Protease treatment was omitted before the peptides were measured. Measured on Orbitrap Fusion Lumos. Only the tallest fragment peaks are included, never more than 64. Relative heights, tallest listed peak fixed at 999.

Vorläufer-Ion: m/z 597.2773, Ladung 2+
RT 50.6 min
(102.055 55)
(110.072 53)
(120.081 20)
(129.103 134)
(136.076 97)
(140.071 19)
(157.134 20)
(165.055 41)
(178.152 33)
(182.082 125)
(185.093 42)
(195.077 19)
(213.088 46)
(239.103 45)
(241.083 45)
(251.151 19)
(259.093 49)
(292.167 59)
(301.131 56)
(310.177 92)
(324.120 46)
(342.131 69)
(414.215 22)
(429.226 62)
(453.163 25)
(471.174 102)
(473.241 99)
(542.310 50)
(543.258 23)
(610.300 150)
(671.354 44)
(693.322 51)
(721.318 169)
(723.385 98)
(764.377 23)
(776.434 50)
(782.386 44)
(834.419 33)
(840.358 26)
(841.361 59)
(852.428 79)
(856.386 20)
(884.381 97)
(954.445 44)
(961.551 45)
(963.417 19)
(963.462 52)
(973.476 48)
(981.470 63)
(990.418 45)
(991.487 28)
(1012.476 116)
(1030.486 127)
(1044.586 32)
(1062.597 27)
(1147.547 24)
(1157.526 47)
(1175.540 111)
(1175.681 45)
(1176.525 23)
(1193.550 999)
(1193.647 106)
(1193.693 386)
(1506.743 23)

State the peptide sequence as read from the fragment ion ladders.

Precursor at m/z 597.2773 and 2+, hence neutral mass 1192.540 Da.

y series, read from the C-terminus, starting from water plus a proton (19.018):
y1 182.082: +163.064 = Y
y2 310.177: +128.095 = K
y3 473.241: +163.064 = Y
y4 610.300: +137.059 = H
y5 723.385: +113.085 = L/I
y6 852.428: +129.043 = E
y7 981.470: +129.042 = E
End of the y ladder to MH+: 212.08 = a gap that may be D + P (this step gives no order)

b series (read from the N-terminus; start 1.007, a proton):
b2 213.088: +212.081 = a gap that may be D + P (this step gives no order)
b3 342.131: +129.043 = E
b4 471.174: +129.043 = E
b6 721.318: +250.144 = a gap that may be H + L/I (this step gives no order)
b7 884.381: +163.063 = Y
b8 1012.476: +128.095 = K
From the end of the b ladder to the whole peptide (MH+, less water): 163.06 = Y

So far the sequence reads {212.081}EELHYKY, with masses in place of the unread parts. Read L as L or I.

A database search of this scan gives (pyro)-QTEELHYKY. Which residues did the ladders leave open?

212.081 Da is (pyro)-QT, whose residues add up to 212.080.
Whole peptide: calculated 1192.540 Da, measured 1192.540.

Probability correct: 99%
Assignments: 182.082 -> y1; 310.177 -> y2; 473.241 -> y3; 610.300 -> y4; 723.385 -> y5; 852.428 -> y6; 981.470 -> y7; 213.088 -> b2; 342.131 -> b3; 471.174 -> b4; 721.318 -> b6; 884.381 -> b7; 1012.476 -> b8; 292.167 -> y2-18; 834.419 -> y6-18; 963.462 -> y7-18; 195.077 -> b2-18; 324.120 -> b3-18; 453.163 -> b4-18; 185.093 -> a2; 693.322 -> a6; 856.386 -> a7; 1193.550 -> prec; 414.215 -> int(LHY); 429.226 -> int(HYK); 542.310 -> int(LHYK); 543.258 -> int(ELHY); 102.055 -> E immonium; 110.072 -> H immonium; 136.076 -> Y immonium